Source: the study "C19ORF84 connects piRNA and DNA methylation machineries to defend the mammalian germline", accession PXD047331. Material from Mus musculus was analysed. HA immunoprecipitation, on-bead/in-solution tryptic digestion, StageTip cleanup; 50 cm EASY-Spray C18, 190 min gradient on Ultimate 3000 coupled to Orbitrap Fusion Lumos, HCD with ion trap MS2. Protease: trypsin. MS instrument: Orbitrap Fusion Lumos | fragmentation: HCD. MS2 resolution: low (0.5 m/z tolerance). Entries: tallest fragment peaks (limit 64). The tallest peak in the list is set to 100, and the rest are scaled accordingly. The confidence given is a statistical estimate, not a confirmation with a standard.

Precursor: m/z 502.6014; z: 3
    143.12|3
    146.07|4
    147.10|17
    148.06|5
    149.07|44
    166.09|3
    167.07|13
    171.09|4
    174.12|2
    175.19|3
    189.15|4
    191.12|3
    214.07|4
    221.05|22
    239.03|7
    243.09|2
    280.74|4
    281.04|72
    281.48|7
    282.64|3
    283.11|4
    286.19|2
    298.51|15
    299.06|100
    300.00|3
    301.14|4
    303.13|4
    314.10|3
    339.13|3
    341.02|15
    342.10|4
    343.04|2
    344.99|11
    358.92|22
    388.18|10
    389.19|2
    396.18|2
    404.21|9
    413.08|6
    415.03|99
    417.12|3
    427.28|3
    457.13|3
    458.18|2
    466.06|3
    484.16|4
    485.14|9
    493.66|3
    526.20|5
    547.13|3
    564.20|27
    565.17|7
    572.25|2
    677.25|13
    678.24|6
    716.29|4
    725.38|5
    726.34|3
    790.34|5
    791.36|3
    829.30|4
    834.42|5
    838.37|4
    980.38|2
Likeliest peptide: VNQAIW(kyn)LLC(cam)TGAR
Assignment confidence: 40%
Assigned peaks: y1 at 175.19 | y3 at 303.13 | y4 at 404.21 | y5 at 564.20 | y6 at 677.25 | y6^2 at 339.13 | y7 at 790.34 | y8 at 980.38 | b2 at 214.07 | b4 at 413.08 | b5 at 526.20 | b6 at 716.29 | b6^2 at 358.92 | b7 at 829.30 | b7^2 at 415.03 | a3 at 314.10 | y5 13C at 565.17 | y6 13C at 678.24 | y7 13C at 791.36